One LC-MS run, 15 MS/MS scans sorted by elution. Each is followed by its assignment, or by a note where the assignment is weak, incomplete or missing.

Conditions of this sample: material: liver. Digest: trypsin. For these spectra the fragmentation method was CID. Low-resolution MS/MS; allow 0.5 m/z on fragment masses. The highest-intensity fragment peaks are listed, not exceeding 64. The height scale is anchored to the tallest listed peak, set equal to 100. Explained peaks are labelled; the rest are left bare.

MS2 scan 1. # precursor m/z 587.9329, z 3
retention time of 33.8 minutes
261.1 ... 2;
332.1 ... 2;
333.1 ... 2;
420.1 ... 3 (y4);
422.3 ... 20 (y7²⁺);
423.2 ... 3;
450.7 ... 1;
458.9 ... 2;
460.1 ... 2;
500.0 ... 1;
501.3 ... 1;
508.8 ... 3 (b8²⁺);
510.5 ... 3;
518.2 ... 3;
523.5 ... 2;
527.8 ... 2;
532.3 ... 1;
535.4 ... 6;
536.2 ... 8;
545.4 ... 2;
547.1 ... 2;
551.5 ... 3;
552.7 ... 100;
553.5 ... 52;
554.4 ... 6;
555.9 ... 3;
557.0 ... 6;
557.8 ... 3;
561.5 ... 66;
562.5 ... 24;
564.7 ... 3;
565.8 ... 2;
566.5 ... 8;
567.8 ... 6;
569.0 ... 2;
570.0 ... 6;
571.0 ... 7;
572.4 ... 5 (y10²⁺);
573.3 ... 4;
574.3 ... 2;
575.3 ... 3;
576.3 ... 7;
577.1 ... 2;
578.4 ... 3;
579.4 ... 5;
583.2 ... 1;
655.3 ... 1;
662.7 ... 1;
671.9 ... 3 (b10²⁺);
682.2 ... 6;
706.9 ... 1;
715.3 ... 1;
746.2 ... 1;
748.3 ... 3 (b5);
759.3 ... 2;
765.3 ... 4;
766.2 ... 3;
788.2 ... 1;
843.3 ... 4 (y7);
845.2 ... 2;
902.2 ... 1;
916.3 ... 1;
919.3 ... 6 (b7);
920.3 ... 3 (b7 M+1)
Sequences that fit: {"[Carbamidomethyl]-RFEEEGNPYYSSAR": "55%", "RFEEE[Carbamidomethyl]GNPYYSSAR": "5%"}

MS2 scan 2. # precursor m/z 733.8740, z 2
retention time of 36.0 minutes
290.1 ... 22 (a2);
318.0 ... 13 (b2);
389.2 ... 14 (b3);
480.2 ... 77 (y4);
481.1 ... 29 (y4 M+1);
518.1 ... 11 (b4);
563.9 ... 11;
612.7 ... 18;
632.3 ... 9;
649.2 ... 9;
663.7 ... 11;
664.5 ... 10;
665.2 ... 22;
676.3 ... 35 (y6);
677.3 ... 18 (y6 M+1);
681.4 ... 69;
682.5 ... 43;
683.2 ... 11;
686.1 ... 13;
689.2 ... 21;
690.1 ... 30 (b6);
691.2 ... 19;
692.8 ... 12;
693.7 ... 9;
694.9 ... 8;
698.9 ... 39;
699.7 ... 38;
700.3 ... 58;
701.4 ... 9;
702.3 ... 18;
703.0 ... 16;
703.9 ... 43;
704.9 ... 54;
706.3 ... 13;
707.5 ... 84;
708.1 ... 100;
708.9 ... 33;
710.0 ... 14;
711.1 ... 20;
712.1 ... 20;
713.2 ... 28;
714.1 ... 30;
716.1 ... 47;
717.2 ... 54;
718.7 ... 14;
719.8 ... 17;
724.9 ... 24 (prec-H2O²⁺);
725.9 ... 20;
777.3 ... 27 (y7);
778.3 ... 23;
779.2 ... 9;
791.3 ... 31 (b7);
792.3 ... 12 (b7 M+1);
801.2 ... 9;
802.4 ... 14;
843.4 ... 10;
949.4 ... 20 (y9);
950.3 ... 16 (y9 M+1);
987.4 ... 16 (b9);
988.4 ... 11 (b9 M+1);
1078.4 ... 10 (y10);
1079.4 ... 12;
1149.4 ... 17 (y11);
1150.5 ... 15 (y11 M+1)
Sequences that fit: {"[Carbamidomethyl]-LFAEGDTPVPHAR": "60%"}

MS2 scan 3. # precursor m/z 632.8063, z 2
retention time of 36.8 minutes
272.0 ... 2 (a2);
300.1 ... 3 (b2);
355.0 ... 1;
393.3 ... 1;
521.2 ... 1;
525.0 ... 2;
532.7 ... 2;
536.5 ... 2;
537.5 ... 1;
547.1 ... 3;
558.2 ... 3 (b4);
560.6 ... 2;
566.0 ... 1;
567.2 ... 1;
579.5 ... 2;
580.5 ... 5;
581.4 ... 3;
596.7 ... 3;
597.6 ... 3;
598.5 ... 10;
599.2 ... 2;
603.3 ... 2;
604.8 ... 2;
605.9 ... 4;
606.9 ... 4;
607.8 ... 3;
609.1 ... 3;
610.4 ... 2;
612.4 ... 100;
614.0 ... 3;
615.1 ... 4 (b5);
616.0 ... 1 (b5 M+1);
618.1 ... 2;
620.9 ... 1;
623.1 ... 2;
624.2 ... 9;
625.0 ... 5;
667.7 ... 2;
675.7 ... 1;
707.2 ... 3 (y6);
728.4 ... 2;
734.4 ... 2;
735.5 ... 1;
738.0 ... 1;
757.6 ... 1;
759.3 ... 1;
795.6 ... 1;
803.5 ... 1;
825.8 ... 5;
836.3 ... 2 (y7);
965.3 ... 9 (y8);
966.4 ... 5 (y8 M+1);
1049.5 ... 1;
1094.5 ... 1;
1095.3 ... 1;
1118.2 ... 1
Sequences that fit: {"[Carbamidomethyl]-LEEEGEQFVK": "40%"}

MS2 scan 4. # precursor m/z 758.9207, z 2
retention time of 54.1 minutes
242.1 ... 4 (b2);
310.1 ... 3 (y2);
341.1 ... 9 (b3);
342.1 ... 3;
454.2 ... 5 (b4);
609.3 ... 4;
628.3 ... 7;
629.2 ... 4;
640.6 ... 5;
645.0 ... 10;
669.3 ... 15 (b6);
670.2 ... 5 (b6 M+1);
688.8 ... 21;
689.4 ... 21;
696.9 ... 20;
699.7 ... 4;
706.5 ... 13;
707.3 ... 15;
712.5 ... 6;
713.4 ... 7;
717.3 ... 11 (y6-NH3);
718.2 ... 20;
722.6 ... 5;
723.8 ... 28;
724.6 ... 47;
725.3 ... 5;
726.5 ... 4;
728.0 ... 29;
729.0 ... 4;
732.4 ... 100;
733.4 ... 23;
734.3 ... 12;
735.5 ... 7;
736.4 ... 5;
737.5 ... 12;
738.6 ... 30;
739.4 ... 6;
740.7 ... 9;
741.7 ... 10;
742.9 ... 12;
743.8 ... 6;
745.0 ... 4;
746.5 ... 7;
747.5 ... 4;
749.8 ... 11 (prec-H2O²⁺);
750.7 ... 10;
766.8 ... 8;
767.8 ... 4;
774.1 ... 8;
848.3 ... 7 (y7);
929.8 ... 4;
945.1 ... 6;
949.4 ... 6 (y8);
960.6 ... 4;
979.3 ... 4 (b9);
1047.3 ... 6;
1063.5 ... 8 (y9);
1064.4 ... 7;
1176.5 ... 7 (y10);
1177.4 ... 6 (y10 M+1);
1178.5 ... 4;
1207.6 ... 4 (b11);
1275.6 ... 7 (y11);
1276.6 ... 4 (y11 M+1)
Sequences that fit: {"[Carbamidomethyl]-ALVINTNPVEVYK": "40%"}

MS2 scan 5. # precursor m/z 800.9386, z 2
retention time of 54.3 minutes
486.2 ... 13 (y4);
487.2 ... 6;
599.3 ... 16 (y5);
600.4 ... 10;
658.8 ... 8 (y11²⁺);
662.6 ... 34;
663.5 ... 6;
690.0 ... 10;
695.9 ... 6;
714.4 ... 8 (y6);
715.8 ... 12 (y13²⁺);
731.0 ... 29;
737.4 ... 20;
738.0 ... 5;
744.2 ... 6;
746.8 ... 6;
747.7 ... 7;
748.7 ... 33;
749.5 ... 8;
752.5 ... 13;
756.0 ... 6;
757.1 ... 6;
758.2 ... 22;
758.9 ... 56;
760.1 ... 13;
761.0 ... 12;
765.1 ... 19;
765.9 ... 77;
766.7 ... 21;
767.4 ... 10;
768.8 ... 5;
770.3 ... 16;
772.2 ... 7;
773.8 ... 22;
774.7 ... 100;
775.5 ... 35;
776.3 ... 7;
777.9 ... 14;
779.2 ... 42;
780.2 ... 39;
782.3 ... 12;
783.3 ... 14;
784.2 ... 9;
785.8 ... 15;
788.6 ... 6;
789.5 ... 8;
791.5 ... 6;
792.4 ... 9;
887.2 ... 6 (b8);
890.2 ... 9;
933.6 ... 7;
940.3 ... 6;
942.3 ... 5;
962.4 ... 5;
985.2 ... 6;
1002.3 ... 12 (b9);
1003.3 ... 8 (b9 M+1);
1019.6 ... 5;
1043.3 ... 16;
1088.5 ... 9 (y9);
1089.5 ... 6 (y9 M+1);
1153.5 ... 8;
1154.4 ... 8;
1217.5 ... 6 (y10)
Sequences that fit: {"[Carbamidomethyl]-LGGVEFNIDLPNKK": "55%"}

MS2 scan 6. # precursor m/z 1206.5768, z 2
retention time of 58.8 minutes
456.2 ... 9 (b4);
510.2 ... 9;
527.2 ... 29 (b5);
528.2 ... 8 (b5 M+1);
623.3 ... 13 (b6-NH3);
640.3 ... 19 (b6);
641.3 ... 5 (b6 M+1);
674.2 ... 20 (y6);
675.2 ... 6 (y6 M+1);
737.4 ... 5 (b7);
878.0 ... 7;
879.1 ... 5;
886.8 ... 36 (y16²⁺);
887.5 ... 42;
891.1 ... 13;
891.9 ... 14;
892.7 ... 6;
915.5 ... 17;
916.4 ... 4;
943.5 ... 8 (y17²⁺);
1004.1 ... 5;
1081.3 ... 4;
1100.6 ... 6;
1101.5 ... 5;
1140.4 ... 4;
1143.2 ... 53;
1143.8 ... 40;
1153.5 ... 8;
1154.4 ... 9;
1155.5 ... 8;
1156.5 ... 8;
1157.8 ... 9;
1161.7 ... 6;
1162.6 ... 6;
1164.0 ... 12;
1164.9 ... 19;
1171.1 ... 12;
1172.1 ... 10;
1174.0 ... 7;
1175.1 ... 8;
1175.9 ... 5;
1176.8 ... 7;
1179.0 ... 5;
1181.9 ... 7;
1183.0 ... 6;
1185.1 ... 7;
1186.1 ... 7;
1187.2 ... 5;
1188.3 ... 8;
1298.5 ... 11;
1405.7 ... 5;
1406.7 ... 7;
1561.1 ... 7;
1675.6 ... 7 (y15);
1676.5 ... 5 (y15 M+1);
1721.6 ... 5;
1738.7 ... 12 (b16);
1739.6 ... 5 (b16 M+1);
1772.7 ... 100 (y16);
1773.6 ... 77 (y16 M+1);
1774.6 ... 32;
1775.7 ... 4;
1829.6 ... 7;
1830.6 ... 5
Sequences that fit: {"[Carbamidomethyl]-AIVDALPPPC[Carbamidomethyl]ESAC[Carbamidomethyl]SLPTDVDK": "15%", "AIVD[Carbamidomethyl]ALPPPC[Carbamidomethyl]ESAC[Carbamidomethyl]SLPTDVDK": "10%"}

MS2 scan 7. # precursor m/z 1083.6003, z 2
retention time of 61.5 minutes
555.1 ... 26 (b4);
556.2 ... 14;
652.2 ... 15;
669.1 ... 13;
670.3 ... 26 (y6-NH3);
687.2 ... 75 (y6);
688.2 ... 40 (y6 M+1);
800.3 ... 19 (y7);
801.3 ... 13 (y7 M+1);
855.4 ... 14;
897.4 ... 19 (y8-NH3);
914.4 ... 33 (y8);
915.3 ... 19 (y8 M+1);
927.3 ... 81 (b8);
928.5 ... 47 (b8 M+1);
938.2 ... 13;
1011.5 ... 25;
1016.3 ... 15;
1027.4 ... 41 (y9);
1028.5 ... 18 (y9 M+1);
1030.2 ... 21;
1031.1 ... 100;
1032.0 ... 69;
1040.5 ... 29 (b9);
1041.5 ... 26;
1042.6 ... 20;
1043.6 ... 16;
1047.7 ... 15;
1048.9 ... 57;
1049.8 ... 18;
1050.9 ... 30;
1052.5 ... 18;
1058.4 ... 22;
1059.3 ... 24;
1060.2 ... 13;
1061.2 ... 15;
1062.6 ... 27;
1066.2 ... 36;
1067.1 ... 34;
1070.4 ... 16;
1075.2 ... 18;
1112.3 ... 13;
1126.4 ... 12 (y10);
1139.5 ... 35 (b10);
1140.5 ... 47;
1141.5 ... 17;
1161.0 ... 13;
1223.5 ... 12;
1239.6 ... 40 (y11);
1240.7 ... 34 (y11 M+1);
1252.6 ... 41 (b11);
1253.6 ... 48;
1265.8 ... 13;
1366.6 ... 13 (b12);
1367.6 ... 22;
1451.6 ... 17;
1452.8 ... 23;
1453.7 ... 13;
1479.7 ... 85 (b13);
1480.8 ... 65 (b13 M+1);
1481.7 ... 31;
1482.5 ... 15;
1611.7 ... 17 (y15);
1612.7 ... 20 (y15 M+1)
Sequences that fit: {"[Carbamidomethyl]-LIRDGSIDLVINLPNNNTK": "30%"}

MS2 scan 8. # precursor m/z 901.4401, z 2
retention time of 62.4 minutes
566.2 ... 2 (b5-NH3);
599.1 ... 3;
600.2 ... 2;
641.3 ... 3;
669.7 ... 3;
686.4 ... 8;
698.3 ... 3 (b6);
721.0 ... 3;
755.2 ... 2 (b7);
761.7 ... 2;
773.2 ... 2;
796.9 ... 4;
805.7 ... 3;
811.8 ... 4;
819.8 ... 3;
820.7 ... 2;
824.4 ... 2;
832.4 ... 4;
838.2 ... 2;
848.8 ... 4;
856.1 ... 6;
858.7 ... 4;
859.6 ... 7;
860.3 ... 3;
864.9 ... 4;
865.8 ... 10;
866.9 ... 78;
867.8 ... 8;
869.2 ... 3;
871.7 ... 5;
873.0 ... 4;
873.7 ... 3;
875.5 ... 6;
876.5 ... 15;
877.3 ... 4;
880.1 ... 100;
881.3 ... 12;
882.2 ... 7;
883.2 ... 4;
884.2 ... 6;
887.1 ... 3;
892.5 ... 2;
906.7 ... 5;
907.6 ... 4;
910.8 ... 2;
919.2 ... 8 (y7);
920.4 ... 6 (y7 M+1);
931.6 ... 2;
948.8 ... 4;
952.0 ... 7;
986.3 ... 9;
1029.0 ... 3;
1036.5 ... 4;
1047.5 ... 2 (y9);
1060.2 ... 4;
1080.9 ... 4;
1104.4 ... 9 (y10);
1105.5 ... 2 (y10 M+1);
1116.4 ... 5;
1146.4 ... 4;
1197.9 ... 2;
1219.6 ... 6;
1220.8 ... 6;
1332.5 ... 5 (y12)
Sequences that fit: {"[Carbamidomethyl]-GQNILDGGAPFYTTYK": "35%"}

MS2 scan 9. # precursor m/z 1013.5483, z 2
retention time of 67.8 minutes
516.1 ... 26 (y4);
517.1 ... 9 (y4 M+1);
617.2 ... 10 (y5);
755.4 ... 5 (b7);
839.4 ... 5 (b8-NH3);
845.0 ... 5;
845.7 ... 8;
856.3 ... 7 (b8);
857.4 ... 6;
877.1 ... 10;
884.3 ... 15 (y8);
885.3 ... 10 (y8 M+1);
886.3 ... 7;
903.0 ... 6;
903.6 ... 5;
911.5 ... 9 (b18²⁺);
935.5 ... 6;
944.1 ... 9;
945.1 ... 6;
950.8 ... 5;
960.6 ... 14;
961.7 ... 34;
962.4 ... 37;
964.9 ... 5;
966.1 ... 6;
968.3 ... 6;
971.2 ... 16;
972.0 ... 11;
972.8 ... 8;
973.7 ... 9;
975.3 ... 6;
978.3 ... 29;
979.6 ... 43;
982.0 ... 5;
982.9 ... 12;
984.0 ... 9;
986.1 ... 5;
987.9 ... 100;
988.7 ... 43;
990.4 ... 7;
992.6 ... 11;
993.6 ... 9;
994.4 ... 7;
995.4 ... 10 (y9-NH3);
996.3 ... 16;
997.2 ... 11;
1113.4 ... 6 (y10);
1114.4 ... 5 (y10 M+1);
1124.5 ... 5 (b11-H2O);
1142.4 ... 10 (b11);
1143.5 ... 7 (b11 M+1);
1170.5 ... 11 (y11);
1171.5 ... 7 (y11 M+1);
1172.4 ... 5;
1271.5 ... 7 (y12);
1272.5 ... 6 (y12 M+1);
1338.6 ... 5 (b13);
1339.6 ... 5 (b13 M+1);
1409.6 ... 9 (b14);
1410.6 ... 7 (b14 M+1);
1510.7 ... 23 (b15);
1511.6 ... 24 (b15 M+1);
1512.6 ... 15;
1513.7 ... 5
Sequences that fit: {"VVDSLQLTGTKPVATPVDW": "99%"}
Modified residues: none
Chemical formula: C92H148N22O29
Explained intensity: 31%
Residues whose order the peaks leave open: V1-L7, T10-K11, P12-V13, P16-D18

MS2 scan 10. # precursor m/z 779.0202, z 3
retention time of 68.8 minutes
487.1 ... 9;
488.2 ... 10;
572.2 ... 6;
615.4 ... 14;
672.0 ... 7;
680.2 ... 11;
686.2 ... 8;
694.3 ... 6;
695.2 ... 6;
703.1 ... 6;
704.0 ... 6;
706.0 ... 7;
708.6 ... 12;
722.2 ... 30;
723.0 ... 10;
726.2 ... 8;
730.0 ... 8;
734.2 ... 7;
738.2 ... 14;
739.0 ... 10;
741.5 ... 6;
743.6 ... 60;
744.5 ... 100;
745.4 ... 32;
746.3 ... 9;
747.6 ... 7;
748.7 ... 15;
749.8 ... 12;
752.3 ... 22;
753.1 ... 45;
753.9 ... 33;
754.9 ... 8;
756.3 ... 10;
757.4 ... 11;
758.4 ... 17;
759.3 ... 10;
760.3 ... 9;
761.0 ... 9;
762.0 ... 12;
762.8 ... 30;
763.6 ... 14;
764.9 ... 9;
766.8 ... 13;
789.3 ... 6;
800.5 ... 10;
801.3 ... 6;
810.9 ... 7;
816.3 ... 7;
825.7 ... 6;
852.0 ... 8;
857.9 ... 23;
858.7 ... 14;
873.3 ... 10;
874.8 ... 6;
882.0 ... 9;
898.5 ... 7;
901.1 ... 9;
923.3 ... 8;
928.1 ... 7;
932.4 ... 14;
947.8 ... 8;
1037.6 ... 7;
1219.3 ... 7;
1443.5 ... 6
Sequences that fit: no confident match

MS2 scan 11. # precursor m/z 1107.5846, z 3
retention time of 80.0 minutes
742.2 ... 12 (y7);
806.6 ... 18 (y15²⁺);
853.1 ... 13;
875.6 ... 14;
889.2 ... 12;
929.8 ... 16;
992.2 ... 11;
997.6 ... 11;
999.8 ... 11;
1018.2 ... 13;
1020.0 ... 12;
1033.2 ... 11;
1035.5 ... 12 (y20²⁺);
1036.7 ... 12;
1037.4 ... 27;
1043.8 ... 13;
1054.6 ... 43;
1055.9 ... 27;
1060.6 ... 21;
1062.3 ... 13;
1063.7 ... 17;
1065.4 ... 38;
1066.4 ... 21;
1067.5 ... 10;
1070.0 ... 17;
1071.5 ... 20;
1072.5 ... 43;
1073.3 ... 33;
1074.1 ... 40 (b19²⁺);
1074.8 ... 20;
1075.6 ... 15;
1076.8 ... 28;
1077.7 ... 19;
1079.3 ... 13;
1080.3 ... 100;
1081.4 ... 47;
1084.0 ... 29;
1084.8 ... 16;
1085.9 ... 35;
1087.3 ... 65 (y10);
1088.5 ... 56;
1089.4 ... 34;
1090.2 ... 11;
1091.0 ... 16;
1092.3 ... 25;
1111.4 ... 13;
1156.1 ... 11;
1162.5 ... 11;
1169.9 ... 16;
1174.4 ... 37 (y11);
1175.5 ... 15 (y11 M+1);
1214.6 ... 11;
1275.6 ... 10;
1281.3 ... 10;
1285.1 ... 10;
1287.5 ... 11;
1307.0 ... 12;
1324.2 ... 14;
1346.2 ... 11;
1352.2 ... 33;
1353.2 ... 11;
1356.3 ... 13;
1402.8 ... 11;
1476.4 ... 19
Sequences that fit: {"[Carbamidomethyl]-SVFKPFIFEVGVSQSPQVLSPTFGAQDPVR": "35%"}

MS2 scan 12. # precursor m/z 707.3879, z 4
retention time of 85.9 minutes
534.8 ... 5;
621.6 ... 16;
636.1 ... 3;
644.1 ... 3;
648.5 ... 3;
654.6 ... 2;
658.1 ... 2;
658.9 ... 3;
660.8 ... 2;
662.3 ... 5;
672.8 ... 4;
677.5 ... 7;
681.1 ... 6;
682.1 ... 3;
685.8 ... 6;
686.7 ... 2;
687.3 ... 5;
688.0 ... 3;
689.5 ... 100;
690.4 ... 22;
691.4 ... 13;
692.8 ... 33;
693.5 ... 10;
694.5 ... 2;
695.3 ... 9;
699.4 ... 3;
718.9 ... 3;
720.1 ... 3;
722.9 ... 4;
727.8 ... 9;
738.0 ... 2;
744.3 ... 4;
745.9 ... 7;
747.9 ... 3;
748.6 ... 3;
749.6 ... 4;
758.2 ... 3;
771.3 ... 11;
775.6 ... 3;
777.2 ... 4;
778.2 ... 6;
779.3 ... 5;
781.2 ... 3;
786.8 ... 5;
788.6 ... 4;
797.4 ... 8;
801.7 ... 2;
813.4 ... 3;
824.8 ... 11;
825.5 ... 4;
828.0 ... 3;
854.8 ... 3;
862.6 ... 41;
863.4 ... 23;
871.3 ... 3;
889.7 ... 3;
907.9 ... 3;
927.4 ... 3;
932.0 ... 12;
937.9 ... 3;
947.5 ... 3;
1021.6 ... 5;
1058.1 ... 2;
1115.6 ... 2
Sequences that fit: unassigned

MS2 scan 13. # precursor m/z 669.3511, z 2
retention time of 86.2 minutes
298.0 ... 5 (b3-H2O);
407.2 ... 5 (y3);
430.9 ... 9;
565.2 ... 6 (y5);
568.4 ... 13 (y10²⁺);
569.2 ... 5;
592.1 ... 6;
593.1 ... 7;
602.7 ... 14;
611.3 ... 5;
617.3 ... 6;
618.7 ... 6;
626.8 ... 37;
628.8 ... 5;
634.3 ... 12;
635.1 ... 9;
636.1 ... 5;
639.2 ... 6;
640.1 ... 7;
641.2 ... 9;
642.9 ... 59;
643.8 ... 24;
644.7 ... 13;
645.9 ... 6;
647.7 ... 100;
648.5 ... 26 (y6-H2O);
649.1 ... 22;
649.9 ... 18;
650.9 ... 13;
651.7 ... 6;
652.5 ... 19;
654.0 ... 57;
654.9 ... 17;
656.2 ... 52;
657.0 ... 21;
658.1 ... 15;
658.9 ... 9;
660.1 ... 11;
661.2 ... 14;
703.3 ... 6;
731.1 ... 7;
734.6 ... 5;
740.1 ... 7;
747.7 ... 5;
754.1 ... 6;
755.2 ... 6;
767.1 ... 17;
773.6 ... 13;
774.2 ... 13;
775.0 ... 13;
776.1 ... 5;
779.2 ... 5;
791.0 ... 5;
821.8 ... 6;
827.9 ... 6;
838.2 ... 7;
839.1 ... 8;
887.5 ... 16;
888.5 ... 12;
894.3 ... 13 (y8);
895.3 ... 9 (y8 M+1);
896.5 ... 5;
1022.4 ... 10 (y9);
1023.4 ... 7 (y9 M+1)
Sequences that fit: {"N[Deamidated]SIQDITSALFK": "90%"}
Modified residues: deamidation on N1
Chemical formula: C59H96N14O21
Explained intensity: 10%
Residues whose order the peaks leave open: N1-S2, D5-T7, S8-A9, L10-K12

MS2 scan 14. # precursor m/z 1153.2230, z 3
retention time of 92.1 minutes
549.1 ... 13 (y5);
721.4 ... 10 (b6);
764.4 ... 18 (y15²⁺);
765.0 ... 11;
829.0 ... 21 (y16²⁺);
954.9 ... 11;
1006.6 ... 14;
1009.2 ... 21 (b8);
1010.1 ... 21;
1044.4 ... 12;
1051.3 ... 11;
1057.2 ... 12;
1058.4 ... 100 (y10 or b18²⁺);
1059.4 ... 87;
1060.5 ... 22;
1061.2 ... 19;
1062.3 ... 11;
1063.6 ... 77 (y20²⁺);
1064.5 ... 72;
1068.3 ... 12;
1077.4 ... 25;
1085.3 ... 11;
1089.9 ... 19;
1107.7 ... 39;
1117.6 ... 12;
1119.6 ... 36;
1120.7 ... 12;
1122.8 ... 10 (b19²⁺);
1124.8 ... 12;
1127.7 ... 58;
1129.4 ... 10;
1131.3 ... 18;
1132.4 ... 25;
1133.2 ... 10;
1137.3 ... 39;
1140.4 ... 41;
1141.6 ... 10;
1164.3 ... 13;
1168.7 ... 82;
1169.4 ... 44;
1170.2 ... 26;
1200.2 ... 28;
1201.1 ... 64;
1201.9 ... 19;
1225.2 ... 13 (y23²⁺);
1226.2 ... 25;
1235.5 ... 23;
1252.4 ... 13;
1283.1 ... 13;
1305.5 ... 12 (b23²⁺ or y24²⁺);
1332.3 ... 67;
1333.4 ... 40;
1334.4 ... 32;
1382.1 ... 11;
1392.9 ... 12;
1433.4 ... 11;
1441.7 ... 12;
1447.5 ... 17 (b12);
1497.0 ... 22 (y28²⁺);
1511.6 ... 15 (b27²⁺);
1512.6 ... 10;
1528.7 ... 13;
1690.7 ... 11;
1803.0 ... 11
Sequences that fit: {"[Carbamidomethyl]-FC[Carbamidomethyl]TPASQC[Carbamidomethyl]PIIDPAWESPEGVPIEGIIFGGR": "40%"}

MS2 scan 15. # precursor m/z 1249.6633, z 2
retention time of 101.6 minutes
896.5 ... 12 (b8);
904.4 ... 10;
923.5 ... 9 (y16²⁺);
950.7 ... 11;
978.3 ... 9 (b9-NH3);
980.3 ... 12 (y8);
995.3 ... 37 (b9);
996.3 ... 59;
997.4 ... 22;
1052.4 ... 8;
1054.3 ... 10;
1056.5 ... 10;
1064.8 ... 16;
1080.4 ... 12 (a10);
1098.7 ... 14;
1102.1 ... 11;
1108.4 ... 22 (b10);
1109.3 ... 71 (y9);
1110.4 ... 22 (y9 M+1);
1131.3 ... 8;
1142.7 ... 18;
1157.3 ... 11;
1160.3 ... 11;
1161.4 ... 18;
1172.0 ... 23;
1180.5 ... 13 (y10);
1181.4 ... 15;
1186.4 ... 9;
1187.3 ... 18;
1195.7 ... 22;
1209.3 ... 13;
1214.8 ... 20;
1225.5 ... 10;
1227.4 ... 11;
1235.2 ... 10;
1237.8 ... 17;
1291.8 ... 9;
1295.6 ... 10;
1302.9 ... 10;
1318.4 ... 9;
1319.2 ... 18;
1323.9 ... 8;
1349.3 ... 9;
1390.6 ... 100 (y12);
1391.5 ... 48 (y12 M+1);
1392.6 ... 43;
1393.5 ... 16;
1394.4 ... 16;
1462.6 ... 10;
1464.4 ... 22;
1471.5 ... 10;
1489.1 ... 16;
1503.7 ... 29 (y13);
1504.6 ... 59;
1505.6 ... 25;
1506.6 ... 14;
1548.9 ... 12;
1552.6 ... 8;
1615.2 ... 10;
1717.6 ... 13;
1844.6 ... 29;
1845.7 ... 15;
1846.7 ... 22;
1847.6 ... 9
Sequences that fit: {"[Carbamidomethyl]-VPTANLENVLPLAEDFTEILSR": "35%"}